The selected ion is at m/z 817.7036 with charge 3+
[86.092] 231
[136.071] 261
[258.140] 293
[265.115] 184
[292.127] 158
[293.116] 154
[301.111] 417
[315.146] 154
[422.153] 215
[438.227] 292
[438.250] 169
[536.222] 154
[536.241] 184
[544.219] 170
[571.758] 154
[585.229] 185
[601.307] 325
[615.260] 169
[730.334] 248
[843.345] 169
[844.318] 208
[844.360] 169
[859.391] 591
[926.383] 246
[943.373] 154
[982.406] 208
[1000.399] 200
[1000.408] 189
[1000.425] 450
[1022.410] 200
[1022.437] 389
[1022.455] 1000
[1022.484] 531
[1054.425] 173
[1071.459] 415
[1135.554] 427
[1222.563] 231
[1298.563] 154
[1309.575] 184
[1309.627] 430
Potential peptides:
- NGEWQNDVGAASSIYEEYYQK (0.99)
Mods: none; Calculated mass: 2450.0662 Da; Error: +9.3 ppm; Share of listed intensity explained: 53%; Cleavages seen: 13 of 20; From protein: Spermidine/putrescine-binding periplasmic protein (potD, P0AFK9); Location: 323-343; Neutral mass: 2450.089 Da
Marked peaks: y7 1022.455, y6 859.391, b3 301.111, b10 1071.459, y4 601.307, y2-NH3 258.140, y3 438.227, y5 730.334, y9 1222.563, internal-YEE 422.153, b7 844.318, b9-H2O 982.406, b9 1000.408, y10 1309.575, b10-NH3 1054.425, b5 615.260, internal-YQ 292.127, internal-WQ 315.146, b8 943.373, b13-H2O 1298.563

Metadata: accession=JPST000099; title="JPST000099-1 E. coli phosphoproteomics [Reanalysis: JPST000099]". Species: Escherichia coli. Sample details: extract: phosphopeptide enrichment. Digestion enzyme: trypsin. MS instrument: TripleTOF 5600.